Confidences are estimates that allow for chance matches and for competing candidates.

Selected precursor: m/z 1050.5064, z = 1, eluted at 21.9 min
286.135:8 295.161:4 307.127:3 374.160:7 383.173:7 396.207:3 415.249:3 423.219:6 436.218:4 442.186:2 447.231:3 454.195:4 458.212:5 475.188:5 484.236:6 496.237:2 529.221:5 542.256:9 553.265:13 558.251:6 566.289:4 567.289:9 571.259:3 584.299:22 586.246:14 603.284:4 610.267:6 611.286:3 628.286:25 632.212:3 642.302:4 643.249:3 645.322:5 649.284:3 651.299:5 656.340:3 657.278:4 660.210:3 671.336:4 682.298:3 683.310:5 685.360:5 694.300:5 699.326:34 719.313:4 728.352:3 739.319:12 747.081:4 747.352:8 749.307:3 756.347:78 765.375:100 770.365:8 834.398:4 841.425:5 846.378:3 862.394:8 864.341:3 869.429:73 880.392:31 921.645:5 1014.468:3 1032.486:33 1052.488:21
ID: AVDPTSGQLY
Est. probability: 99%
Elemental formula: C46H71N11O17; Share of listed intensity explained: 66%; Cleavages seen: 7 of 9; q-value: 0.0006; Protein match: Nuclear pore membrane glycoprotein 210 (NUP210, Q8TEM1); Location: 1259-1268; Precursor neutral mass: 1049.499 Da; Residues whose order the peaks leave open: A1-V2, P4-T5
Annotated peaks:
286.135 8 b3
295.161 4 y2
307.127 3 unassigned
374.160 7 internal-TSGQ
383.173 7 unassigned
396.207 3 unassigned
415.249 3 unassigned
423.219 6 y3
436.218 4 unassigned
442.186 2 unassigned
447.231 3 unassigned
454.195 4 unassigned
458.212 5 unassigned
475.188 5 unassigned
484.236 6 b5
496.237 2 unassigned
529.221 5 unassigned
542.256 9 unassigned
553.265 13 b6-H2O
558.251 6 unassigned
566.289 4 unassigned
567.289 9 unassigned
571.259 3 b6
584.299 22 internal-PTSGQL
586.246 14 unassigned
603.284 4 unassigned
610.267 6 b7-H2O
611.286 3 unassigned
628.286 25 b7
632.212 3 unassigned
642.302 4 unassigned
643.249 3 unassigned
645.322 5 unassigned
649.284 3 unassigned
651.299 5 y6-NH3
656.340 3 unassigned
657.278 4 unassigned
660.210 3 unassigned
671.336 4 unassigned
682.298 3 unassigned
683.310 5 unassigned
685.360 5 unassigned
694.300 5 unassigned
699.326 34 unassigned
719.313 4 unassigned
728.352 3 a8
739.319 12 b8-NH3
747.081 4 unassigned
747.352 8 y7-H2O
749.307 3 unassigned
756.347 78 b8
765.375 100 y7
770.365 8 unassigned
834.398 4 unassigned
841.425 5 a9
846.378 3 unassigned
862.394 8 y8-H2O
864.341 3 unassigned
869.429 73 b9
880.392 31 y8
921.645 5 unassigned
1014.468 3 unassigned
1032.486 33 prec-H2O
1052.488 21 unassigned

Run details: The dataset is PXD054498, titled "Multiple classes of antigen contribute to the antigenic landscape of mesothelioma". The biological material was derived from Homo sapiens. Conditions of this sample: material: pleural effusion cells; clinical group: epithelioid malignant pleural mesothelioma; extract: HLA class I peptides (W6/32 immunoprecipitation). Note that the peptides were measured with no protease digestion. The data come from Bruker Daltonics timsTOF series.